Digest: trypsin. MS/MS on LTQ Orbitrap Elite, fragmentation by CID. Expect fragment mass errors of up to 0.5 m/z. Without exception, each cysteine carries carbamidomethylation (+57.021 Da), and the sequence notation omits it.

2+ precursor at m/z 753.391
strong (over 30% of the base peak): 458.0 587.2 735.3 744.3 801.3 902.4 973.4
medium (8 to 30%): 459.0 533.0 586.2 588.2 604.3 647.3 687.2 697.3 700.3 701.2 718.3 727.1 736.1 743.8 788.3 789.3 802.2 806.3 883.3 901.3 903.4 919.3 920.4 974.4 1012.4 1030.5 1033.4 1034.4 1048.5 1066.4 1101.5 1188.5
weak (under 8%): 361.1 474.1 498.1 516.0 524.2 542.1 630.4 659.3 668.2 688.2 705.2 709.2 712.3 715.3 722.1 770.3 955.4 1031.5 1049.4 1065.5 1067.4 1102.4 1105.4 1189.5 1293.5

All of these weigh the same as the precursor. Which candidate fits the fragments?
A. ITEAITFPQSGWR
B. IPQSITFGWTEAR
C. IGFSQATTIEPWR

Selected: C, IGFSQATTIEPWR.

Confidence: near certain, 99%
Labelled peaks:
* 361.1 = y2
* 458.0 = y3
* 459.0 = y3 M+1
* 516.0 = b5-NH3
* 533.0 = b5
* 586.2 = b6-H2O
* 587.2 = y4
* 588.2 = y4 M+1
* 604.3 = b6
* 659.3 = y11-H2O++
* 668.2 = y11++
* 687.2 = b7-H2O
* 697.3 = y12++
* 700.3 = y5
* 701.2 = y5 M+1
* 705.2 = b7
* 744.3 = precursor-H2O++
* 788.3 = b8-H2O
* 801.3 = y6
* 802.2 = y6 M+1
* 806.3 = b8
* 901.3 = b9-H2O
* 902.4 = y7
* 903.4 = y7 M+1
* 919.3 = b9
* 920.4 = b9 M+1
* 955.4 = y8-H2O
* 973.4 = y8
* 974.4 = y8 M+1
* 1030.5 = b10-H2O
* 1048.5 = b10
* 1049.4 = b10 M+1
* 1101.5 = y9
* 1102.4 = y9 M+1
* 1188.5 = y10
* 1189.5 = y10 M+1